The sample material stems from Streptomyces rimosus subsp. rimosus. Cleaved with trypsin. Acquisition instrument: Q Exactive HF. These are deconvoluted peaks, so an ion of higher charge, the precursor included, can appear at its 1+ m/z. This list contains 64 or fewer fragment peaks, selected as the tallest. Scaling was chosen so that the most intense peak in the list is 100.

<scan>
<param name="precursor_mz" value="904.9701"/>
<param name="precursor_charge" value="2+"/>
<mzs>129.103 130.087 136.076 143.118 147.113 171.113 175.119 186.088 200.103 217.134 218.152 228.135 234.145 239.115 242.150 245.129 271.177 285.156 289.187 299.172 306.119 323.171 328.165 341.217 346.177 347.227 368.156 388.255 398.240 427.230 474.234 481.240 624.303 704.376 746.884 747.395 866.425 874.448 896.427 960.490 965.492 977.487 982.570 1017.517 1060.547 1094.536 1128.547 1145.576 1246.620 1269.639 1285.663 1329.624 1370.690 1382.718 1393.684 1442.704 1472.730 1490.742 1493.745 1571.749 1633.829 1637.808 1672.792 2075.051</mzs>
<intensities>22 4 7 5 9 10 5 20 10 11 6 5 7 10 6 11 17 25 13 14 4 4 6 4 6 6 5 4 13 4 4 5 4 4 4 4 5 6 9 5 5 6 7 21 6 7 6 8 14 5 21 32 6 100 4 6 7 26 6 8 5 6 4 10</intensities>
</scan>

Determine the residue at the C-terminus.
Lysine (K).

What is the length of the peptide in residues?
Residues: 18.

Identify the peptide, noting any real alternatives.
AAGVQPPQSVDELVEAAK
Match confidence: almost certain

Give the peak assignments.
147.113 → y1
218.152 → y2
289.187 → y3
874.448 → y8
1060.547 → y10
1285.663 → y12
1382.718 → y13
200.103 → b3
299.172 → b4
427.230 → b5
129.103 → y1-H2O
130.087 → y1-NH3
271.177 → y3-H2O
1493.745 → y14-NH3
746.884 → y14-H2O²⁺
228.135 → AGV internal
285.156 → GVQ internal
323.171 → QPP internal
624.303 → PPQSVD internal